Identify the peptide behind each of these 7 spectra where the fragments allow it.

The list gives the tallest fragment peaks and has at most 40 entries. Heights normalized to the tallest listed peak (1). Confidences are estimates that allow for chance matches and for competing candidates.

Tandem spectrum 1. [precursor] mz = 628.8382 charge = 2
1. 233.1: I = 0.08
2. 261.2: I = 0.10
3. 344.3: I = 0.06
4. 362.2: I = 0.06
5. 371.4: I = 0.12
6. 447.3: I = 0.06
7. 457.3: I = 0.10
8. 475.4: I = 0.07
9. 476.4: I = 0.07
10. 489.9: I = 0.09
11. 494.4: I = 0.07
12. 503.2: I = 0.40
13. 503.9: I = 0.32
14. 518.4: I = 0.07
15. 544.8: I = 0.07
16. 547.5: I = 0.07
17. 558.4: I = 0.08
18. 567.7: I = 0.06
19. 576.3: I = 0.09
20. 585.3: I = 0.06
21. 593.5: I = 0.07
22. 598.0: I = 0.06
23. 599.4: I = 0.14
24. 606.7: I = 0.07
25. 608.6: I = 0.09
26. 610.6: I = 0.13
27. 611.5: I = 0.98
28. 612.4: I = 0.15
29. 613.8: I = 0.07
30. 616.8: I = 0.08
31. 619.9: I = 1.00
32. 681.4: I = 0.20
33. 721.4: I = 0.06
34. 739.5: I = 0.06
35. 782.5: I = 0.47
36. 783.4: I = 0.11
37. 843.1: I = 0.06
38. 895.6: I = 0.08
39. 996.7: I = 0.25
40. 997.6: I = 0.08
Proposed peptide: PYTITYFPVR
Posterior probability: 99%
Fragment matches:
1. 233.1: I = 0.08 "a2"
2. 261.2: I = 0.10 "b2"
3. 344.3: I = 0.06 "b3-18"
4. 362.2: I = 0.06 "b3"
5. 371.4: I = 0.12 "y3"
6. 447.3: I = 0.06 "a4"
7. 457.3: I = 0.10 "b4-18"
8. 475.4: I = 0.07 "b4"
9. 476.4: I = 0.07 "?"
10. 489.9: I = 0.09 "y8-18(2+)"
11. 494.4: I = 0.07 "?"
12. 503.2: I = 0.40 "?"
13. 503.9: I = 0.32 "?"
14. 518.4: I = 0.07 "y4"
15. 544.8: I = 0.07 "?"
16. 547.5: I = 0.07 "?"
17. 558.4: I = 0.08 "b5-18"
18. 567.7: I = 0.06 "?"
19. 576.3: I = 0.09 "b5"
20. 585.3: I = 0.06 "?"
21. 593.5: I = 0.07 "?"
22. 598.0: I = 0.06 "?"
23. 599.4: I = 0.14 "?"
24. 606.7: I = 0.07 "?"
25. 608.6: I = 0.09 "?"
26. 610.6: I = 0.13 "?"
27. 611.5: I = 0.98 "?"
28. 612.4: I = 0.15 "?"
29. 613.8: I = 0.07 "?"
30. 616.8: I = 0.08 "?"
31. 619.9: I = 1.00 "parent-18(2+)"
32. 681.4: I = 0.20 "y5"
33. 721.4: I = 0.06 "b6-18"
34. 739.5: I = 0.06 "b6"
35. 782.5: I = 0.47 "y6"
36. 783.4: I = 0.11 "y6 isotope"
37. 843.1: I = 0.06 "?"
38. 895.6: I = 0.08 "y7"
39. 996.7: I = 0.25 "y8"
40. 997.6: I = 0.08 "y8 isotope"

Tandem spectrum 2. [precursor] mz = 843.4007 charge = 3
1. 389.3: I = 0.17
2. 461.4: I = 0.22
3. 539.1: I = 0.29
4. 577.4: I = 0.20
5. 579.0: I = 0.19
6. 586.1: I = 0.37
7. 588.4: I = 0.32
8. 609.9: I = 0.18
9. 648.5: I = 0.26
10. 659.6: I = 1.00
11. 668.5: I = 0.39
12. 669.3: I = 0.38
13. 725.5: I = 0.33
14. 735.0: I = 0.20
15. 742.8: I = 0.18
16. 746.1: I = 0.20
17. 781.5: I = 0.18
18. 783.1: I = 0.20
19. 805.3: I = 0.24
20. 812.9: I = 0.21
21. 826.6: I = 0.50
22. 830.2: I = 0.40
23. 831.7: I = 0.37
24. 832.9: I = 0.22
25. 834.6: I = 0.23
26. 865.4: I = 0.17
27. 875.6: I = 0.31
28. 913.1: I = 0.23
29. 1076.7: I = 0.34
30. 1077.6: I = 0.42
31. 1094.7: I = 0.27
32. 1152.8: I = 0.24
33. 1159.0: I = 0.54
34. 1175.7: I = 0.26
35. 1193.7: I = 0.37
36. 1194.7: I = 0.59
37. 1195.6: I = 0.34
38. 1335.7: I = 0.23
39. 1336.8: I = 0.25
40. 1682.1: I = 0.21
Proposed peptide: no confident match

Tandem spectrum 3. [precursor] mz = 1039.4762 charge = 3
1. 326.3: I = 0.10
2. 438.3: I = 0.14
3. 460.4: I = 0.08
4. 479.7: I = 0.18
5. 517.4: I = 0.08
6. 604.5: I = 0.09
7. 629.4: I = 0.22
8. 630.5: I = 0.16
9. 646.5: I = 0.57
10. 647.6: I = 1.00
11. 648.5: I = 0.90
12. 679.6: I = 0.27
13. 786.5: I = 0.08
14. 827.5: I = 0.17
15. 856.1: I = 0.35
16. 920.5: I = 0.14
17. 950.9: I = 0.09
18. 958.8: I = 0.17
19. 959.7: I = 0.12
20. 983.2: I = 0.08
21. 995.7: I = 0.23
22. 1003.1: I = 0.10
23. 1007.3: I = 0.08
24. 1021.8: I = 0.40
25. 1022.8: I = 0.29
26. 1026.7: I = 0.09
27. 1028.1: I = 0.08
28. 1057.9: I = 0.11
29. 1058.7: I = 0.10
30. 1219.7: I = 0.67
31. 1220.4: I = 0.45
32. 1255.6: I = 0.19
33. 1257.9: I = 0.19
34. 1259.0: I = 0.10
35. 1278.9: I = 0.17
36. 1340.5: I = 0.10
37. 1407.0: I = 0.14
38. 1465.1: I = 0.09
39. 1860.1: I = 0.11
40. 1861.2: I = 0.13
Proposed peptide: GLP[Oxidation]GPP[Oxidation]GAP[Oxidation]GPQGFQGPP[Oxidation]GEP[Oxidation]GEPGASGP[Oxidation]M[Oxidation]GPR
Posterior probability: 20%
Other possibilities: GLP[Oxidation]GPP[Oxidation]GAP[Oxidation]GPQGFQGP[Oxidation]PGEP[Oxidation]GEP[Oxidation]GASGPM[Oxidation]GPR - 10%; GLP[Oxidation]GPP[Oxidation]GAP[Oxidation]GPQGFQGP[Oxidation]PGEP[Oxidation]GEP[Oxidation]GASGP[Oxidation]MGPR - 5%
Localization is not certain.
Fragment matches, taking the likeliest candidate:
1. 326.3: I = 0.10 "?"
2. 438.3: I = 0.14 "b5"
3. 460.4: I = 0.08 "?"
4. 479.7: I = 0.18 "?"
5. 517.4: I = 0.08 "?"
6. 604.5: I = 0.09 "?"
7. 629.4: I = 0.22 "y6-17 or y13(2+)"
8. 630.5: I = 0.16 "?"
9. 646.5: I = 0.57 "y6"
10. 647.6: I = 1.00 "?"
11. 648.5: I = 0.90 "?"
12. 679.6: I = 0.27 "b8"
13. 786.5: I = 0.08 "y8-18"
14. 827.5: I = 0.17 "y17(2+)"
15. 856.1: I = 0.35 "y18(2+)"
16. 920.5: I = 0.14 "?"
17. 950.9: I = 0.09 "?"
18. 958.8: I = 0.17 "y10"
19. 959.7: I = 0.12 "y10 isotope"
20. 983.2: I = 0.08 "?"
21. 995.7: I = 0.23 "?"
22. 1003.1: I = 0.10 "?"
23. 1007.3: I = 0.08 "?"
24. 1021.8: I = 0.40 "y21(2+)"
25. 1022.8: I = 0.29 "?"
26. 1026.7: I = 0.09 "?"
27. 1028.1: I = 0.08 "?"
28. 1057.9: I = 0.11 "?"
29. 1058.7: I = 0.10 "?"
30. 1219.7: I = 0.67 "y25(2+)"
31. 1220.4: I = 0.45 "?"
32. 1255.6: I = 0.19 "?"
33. 1257.9: I = 0.19 "y13"
34. 1259.0: I = 0.10 "y13 isotope"
35. 1278.9: I = 0.17 "b14"
36. 1340.5: I = 0.10 "y28(2+)"
37. 1407.0: I = 0.14 "b15"
38. 1465.1: I = 0.09 "y31-18(2+)"
39. 1860.1: I = 0.11 "b20"
40. 1861.2: I = 0.13 "b20 isotope"

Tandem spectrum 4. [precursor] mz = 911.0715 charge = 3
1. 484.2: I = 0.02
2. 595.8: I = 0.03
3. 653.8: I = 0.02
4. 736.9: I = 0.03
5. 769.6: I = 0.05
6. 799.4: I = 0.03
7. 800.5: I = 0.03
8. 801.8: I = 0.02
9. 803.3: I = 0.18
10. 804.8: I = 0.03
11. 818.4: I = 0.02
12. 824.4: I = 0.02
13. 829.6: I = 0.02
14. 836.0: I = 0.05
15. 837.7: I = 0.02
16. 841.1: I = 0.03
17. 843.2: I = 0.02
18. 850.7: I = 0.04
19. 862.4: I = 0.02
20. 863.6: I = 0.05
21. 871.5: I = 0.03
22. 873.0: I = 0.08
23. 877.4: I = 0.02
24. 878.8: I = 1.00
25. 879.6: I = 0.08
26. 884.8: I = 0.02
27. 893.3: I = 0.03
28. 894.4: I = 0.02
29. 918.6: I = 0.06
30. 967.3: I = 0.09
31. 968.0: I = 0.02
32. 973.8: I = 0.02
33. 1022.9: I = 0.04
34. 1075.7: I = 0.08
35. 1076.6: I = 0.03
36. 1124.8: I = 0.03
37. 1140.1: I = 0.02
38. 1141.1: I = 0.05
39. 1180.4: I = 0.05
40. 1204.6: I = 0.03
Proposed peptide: LLKEGEEPTVYS[Phospho]DEEEAKDENAR
Posterior probability: 80%
Fragment matches:
1. 484.2: I = 0.02 "b4"
2. 595.8: I = 0.03 "y10(2+)"
3. 653.8: I = 0.02 "?"
4. 736.9: I = 0.03 "y12(2+)"
5. 769.6: I = 0.05 "y13-98(2+)"
6. 799.4: I = 0.03 "b7"
7. 800.5: I = 0.03 "?"
8. 801.8: I = 0.02 "?"
9. 803.3: I = 0.18 "y7"
10. 804.8: I = 0.03 "?"
11. 818.4: I = 0.02 "y13(2+)"
12. 824.4: I = 0.02 "?"
13. 829.6: I = 0.02 "?"
14. 836.0: I = 0.05 "?"
15. 837.7: I = 0.02 "?"
16. 841.1: I = 0.03 "?"
17. 843.2: I = 0.02 "?"
18. 850.7: I = 0.04 "?"
19. 862.4: I = 0.02 "?"
20. 863.6: I = 0.05 "?"
21. 871.5: I = 0.03 "?"
22. 873.0: I = 0.08 "?"
23. 877.4: I = 0.02 "?"
24. 878.8: I = 1.00 "parent-98(3+)"
25. 879.6: I = 0.08 "?"
26. 884.8: I = 0.02 "?"
27. 893.3: I = 0.03 "?"
28. 894.4: I = 0.02 "?"
29. 918.6: I = 0.06 "?"
30. 967.3: I = 0.09 "y16(2+)"
31. 968.0: I = 0.02 "?"
32. 973.8: I = 0.02 "?"
33. 1022.9: I = 0.04 "?"
34. 1075.7: I = 0.08 "y19-98(2+)"
35. 1076.6: I = 0.03 "?"
36. 1124.8: I = 0.03 "?"
37. 1140.1: I = 0.02 "y20-98(2+)"
38. 1141.1: I = 0.05 "?"
39. 1180.4: I = 0.05 "?"
40. 1204.6: I = 0.03 "?"

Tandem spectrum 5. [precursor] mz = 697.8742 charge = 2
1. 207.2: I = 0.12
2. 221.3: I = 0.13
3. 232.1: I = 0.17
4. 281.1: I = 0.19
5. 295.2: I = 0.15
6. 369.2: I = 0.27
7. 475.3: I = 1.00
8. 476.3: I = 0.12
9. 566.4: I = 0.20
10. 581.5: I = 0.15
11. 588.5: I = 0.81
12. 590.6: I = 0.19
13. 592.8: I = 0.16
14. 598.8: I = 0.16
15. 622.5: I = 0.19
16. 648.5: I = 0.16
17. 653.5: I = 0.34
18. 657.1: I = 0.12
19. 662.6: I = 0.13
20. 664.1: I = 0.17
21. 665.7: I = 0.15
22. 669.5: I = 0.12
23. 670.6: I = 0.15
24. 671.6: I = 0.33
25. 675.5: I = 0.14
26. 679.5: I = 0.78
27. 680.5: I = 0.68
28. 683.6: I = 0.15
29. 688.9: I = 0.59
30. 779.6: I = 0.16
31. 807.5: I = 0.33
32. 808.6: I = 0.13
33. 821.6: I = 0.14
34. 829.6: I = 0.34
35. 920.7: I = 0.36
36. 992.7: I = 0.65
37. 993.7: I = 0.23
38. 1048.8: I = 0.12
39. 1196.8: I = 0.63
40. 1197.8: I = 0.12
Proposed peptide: GGFRGGFGSGIR[Methyl]GR
Posterior probability: 20%
Other possibilities: VDFLKGM[Oxidation]LQAEK - 10%; GGFR[Methyl]GGFGSGIRGR - 5%
Fragment matches, taking the likeliest candidate:
1. 207.2: I = 0.12 "?"
2. 221.3: I = 0.13 "?"
3. 232.1: I = 0.17 "y2"
4. 281.1: I = 0.19 "?"
5. 295.2: I = 0.15 "?"
6. 369.2: I = 0.27 "?"
7. 475.3: I = 1.00 "b5"
8. 476.3: I = 0.12 "b5 isotope"
9. 566.4: I = 0.20 "?"
10. 581.5: I = 0.15 "?"
11. 588.5: I = 0.81 "?"
12. 590.6: I = 0.19 "?"
13. 592.8: I = 0.16 "?"
14. 598.8: I = 0.16 "?"
15. 622.5: I = 0.19 "?"
16. 648.5: I = 0.16 "?"
17. 653.5: I = 0.34 "?"
18. 657.1: I = 0.12 "?"
19. 662.6: I = 0.13 "b7-17"
20. 664.1: I = 0.17 "?"
21. 665.7: I = 0.15 "?"
22. 669.5: I = 0.12 "y13(2+)"
23. 670.6: I = 0.15 "?"
24. 671.6: I = 0.33 "?"
25. 675.5: I = 0.14 "?"
26. 679.5: I = 0.78 "b7"
27. 680.5: I = 0.68 "?"
28. 683.6: I = 0.15 "?"
29. 688.9: I = 0.59 "parent-18(2+)"
30. 779.6: I = 0.16 "?"
31. 807.5: I = 0.33 "?"
32. 808.6: I = 0.13 "?"
33. 821.6: I = 0.14 "?"
34. 829.6: I = 0.34 "?"
35. 920.7: I = 0.36 "y9"
36. 992.7: I = 0.65 "?"
37. 993.7: I = 0.23 "?"
38. 1048.8: I = 0.12 "?"
39. 1196.8: I = 0.63 "?"
40. 1197.8: I = 0.12 "?"

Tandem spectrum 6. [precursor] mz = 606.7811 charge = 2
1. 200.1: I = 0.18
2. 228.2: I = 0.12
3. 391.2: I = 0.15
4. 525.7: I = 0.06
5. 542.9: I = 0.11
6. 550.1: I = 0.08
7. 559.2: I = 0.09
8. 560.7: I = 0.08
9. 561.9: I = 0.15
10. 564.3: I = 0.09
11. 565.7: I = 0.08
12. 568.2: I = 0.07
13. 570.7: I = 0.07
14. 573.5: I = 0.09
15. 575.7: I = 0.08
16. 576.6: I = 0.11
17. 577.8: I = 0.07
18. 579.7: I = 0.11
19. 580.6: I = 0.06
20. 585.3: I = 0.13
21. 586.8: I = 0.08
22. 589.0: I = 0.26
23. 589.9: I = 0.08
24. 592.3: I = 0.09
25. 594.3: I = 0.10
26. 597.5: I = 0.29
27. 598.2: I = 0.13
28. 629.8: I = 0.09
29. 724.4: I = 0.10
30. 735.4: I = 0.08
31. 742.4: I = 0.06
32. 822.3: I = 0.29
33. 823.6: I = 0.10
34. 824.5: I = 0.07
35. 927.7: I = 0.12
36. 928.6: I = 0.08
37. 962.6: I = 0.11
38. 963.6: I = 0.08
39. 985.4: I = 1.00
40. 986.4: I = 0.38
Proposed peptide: NIYSEGC[Propionamide]VEK
Posterior probability: 35%
Fragment matches:
1. 200.1: I = 0.18 "a2"
2. 228.2: I = 0.12 "b2"
3. 391.2: I = 0.15 "b3"
4. 525.7: I = 0.06 "?"
5. 542.9: I = 0.11 "?"
6. 550.1: I = 0.08 "y9(2+)"
7. 559.2: I = 0.09 "?"
8. 560.7: I = 0.08 "?"
9. 561.9: I = 0.15 "?"
10. 564.3: I = 0.09 "?"
11. 565.7: I = 0.08 "?"
12. 568.2: I = 0.07 "?"
13. 570.7: I = 0.07 "?"
14. 573.5: I = 0.09 "?"
15. 575.7: I = 0.08 "?"
16. 576.6: I = 0.11 "?"
17. 577.8: I = 0.07 "?"
18. 579.7: I = 0.11 "?"
19. 580.6: I = 0.06 "?"
20. 585.3: I = 0.13 "?"
21. 586.8: I = 0.08 "?"
22. 589.0: I = 0.26 "?"
23. 589.9: I = 0.08 "?"
24. 592.3: I = 0.09 "?"
25. 594.3: I = 0.10 "?"
26. 597.5: I = 0.29 "?"
27. 598.2: I = 0.13 "?"
28. 629.8: I = 0.09 "?"
29. 724.4: I = 0.10 "?"
30. 735.4: I = 0.08 "y6"
31. 742.4: I = 0.06 "?"
32. 822.3: I = 0.29 "y7"
33. 823.6: I = 0.10 "?"
34. 824.5: I = 0.07 "?"
35. 927.7: I = 0.12 "?"
36. 928.6: I = 0.08 "?"
37. 962.6: I = 0.11 "?"
38. 963.6: I = 0.08 "?"
39. 985.4: I = 1.00 "y8"
40. 986.4: I = 0.38 "y8 isotope"

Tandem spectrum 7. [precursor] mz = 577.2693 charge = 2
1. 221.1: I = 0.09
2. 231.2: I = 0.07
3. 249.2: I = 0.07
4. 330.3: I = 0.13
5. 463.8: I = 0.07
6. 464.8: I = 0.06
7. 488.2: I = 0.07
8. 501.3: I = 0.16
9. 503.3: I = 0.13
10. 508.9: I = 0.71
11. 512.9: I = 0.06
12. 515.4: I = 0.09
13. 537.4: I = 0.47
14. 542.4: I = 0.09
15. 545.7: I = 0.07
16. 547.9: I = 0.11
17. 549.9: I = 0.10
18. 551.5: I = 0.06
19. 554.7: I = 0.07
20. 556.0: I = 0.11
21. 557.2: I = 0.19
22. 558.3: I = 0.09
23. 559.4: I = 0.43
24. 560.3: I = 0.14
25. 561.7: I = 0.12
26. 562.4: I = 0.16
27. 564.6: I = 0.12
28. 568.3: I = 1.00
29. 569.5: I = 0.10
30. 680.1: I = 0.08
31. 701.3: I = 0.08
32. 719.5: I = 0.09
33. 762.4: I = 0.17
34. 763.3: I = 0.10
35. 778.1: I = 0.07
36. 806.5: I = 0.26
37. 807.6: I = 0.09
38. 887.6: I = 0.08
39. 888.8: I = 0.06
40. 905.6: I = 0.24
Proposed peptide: FTVSW[Dioxidation]YYR
Posterior probability: 90%
Fragment matches:
1. 221.1: I = 0.09 "a2"
2. 231.2: I = 0.07 "b2-18"
3. 249.2: I = 0.07 "b2"
4. 330.3: I = 0.13 "b3-18"
5. 463.8: I = 0.07 "?"
6. 464.8: I = 0.06 "?"
7. 488.2: I = 0.07 "?"
8. 501.3: I = 0.16 "y3"
9. 503.3: I = 0.13 "?"
10. 508.9: I = 0.71 "?"
11. 512.9: I = 0.06 "?"
12. 515.4: I = 0.09 "?"
13. 537.4: I = 0.47 "?"
14. 542.4: I = 0.09 "?"
15. 545.7: I = 0.07 "?"
16. 547.9: I = 0.11 "?"
17. 549.9: I = 0.10 "?"
18. 551.5: I = 0.06 "?"
19. 554.7: I = 0.07 "?"
20. 556.0: I = 0.11 "?"
21. 557.2: I = 0.19 "?"
22. 558.3: I = 0.09 "?"
23. 559.4: I = 0.43 "?"
24. 560.3: I = 0.14 "?"
25. 561.7: I = 0.12 "?"
26. 562.4: I = 0.16 "?"
27. 564.6: I = 0.12 "?"
28. 568.3: I = 1.00 "parent-18(2+)"
29. 569.5: I = 0.10 "?"
30. 680.1: I = 0.08 "?"
31. 701.3: I = 0.08 "?"
32. 719.5: I = 0.09 "y4"
33. 762.4: I = 0.17 "?"
34. 763.3: I = 0.10 "?"
35. 778.1: I = 0.07 "?"
36. 806.5: I = 0.26 "y5"
37. 807.6: I = 0.09 "y5 isotope"
38. 887.6: I = 0.08 "y6-18"
39. 888.8: I = 0.06 "?"
40. 905.6: I = 0.24 "y6"

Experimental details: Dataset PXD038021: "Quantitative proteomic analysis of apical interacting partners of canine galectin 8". The sample comes from Canis lupus familiaris. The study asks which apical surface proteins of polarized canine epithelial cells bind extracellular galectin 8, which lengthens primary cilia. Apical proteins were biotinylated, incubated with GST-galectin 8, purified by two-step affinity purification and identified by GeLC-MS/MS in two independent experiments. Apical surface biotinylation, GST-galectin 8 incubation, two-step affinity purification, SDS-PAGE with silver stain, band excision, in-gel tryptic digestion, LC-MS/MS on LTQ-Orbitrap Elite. Sample details: treatment: GST-galectin 8 pull-down; extract: apical biotinylation and two-step affinity purification. Protease used: trypsin. The instrument in this experiment was LTQ Orbitrap Elite; ions were fragmented by CID. Fragment tolerance: 0.5 m/z.